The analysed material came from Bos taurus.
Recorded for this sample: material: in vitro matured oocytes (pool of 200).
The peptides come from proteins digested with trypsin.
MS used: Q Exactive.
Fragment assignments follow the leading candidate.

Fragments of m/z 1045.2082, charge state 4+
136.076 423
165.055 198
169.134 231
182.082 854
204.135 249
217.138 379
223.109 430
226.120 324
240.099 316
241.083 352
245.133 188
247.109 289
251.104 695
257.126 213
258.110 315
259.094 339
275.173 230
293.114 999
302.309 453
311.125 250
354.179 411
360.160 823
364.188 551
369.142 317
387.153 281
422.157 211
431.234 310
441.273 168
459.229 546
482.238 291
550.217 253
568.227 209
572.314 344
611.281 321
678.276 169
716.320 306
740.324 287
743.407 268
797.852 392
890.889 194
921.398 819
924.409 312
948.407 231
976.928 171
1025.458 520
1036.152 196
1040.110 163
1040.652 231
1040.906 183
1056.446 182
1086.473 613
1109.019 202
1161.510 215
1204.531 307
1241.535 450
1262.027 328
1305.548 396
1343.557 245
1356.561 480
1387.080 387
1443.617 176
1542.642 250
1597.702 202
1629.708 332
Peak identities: 182.08 (y1+), 311.13 (y2+), 568.23 (y4+), 921.40 (y7+), 1443.62 (y11+), 245.13 (b2+), 360.16 (b3+), 459.23 (b4+), 572.31 (b5+), 1597.70 (b14+), 976.93 (b17++), 1025.46 (b18++), 1086.47 (b28+++), 1161.51 (b30+++), 293.11 (y2-H2O+), 422.16 (y3-H2O+), 550.22 (y4-H2O+), 678.28 (y5-H2O+), 1056.45 (y17-NH3++), 217.14 (a2+), 431.23 (a4+), 354.18 (int. QQP), 369.14 (int. EEQ-H2O), 387.15 (int. EEQ), 482.24 (int. QQPQ), 611.28 (int. PQQQE), 740.32 (int. PQQQEE), 136.08 (Imm-Y)
Sequence: LMDVLYASDEHEGHPEEPEAEEQVHEQQPQQQEEY [90%]
Modifications: none
Precursor error: +6.5 ppm
Matched intensity: 49%
Cleavages seen: 13 of 34
Species: Bos taurus
Observed mass: 4176.804 Da